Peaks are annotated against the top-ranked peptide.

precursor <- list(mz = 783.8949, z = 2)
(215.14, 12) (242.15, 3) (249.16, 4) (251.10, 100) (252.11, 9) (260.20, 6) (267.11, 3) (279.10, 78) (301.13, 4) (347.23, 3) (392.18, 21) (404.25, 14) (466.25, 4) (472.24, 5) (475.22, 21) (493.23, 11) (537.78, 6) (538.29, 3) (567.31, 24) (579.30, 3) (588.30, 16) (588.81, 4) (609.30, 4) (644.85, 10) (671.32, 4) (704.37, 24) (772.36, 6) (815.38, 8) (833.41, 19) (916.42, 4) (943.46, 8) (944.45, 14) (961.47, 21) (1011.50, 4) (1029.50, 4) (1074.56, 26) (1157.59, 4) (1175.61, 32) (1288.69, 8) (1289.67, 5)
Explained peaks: 260.20 = y(2) +LK, 347.23 = y(3) +S, 404.25 = y(4) +G, 567.31 = y(5) +Y, 704.37 = y(6) +H, 833.41 = y(7) +E, 961.47 = y(8) +Q, 1074.56 = y(9) +L, 537.78 = y(9)++, 1175.61 = y(10) +T, 588.30 = y(10)++, 1288.69 = y(11) +L, 644.85 = y(11)++, 279.10 = b(2) +DY, 392.18 = b(3) +L, 493.23 = b(4) +T, 943.46 = y(8)-H2O, 944.45 = y(8)-NH3, 472.24 = y(8)-H2O++, 1157.59 = y(10)-H2O, 579.30 = y(10)-H2O++, 475.22 = b(4)-H2O, 251.10 = a(2), 215.14 = internal LT, 242.15 = internal LQ, 267.11 = internal EH, 301.13 = internal HY
Leading candidate: DYLTLQEHYGSLK - firm
Explained intensity: 89%; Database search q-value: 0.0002; Protein: Ornithine transcarbamylase, mitochondrial (Otc, P00481); Position in protein: 175-187; Species: Rattus norvegicus; Residues the ladder does not order: D1-Y2, L12-K13

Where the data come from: The sample analysed here came from Rattus norvegicus. The protease used was trypsin. MS instrument: Q Exactive HF-X.